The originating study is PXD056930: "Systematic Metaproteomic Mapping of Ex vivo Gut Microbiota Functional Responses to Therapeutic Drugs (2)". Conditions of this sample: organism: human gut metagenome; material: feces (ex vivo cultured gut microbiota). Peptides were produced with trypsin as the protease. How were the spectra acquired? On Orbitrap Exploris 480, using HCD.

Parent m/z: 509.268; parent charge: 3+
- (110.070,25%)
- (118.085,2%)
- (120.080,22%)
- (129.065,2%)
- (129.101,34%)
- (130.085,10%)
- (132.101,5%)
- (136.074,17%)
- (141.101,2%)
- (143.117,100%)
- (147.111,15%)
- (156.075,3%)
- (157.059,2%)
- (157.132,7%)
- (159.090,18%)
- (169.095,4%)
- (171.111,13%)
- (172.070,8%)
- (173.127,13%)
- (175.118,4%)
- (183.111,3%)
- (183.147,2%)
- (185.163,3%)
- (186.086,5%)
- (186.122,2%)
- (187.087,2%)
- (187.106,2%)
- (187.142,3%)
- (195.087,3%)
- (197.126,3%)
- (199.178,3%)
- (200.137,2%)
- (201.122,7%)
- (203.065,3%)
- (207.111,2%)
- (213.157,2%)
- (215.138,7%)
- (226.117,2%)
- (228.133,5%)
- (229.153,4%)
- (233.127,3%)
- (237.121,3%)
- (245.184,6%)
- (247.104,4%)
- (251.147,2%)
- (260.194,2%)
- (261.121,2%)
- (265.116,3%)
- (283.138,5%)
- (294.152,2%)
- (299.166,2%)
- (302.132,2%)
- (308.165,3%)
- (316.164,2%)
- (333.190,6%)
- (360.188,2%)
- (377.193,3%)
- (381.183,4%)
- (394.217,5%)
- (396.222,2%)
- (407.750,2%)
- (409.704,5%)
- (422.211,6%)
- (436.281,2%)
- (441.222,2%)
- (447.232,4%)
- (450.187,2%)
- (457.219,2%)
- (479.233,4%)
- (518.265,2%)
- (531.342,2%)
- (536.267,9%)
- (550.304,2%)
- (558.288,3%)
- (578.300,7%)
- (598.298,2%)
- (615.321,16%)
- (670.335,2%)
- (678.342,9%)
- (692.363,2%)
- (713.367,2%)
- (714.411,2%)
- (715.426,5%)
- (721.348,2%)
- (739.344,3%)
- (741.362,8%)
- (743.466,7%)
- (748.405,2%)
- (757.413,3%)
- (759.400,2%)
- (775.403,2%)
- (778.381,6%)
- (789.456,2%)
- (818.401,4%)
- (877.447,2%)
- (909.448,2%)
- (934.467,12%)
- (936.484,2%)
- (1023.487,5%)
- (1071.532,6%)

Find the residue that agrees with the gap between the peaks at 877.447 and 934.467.
The residue mass of glycine (G) is 57.021, which matches the gap of 57.020.

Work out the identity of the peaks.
[(147.11, "y1 +K"), (333.19, "y2 +W"), (447.23, "y3 +N"), (518.27, "y4 +A"), (615.32, "y5 +P"), (308.17, "y5^2"), (778.38, "y6 +Y"), (877.45, "y7 +V"), (934.47, "y8 +G"), (1071.53, "y9 +H"), (536.27, "y9^2"), (678.34, "y12^2 +GNI"), (171.11, "b2 +GI"), (228.13, "b3 +G"), (748.41, "b8"), (129.10, "y1-H2O"), (130.09, "y1-NH3"), (316.16, "y2-NH3"), (598.30, "y5-NH3"), (381.18, "y6-NH3^2"), (143.12, "a2"), (200.14, "a3"), (141.10, "int. PA-CO"), (169.10, "int. PA"), (172.07, "int. GN"), (186.09, "int. AN"), (195.09, "int. HG"), (233.13, "int. YP-CO"), (251.15, "int. IH"), (261.12, "int. YP"), (283.14, "int. PAN"), (294.15, "int. HGV"), (360.19, "int. VYP"), (422.21, "int. GNIH"), (457.22, "int. HGVY"), (110.07, "immonium H"), (136.07, "immonium Y"), (159.09, "immonium W")]

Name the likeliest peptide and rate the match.
GIGNIHGVYPANWK (very strong, 99%)

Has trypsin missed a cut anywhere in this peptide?
None were missed.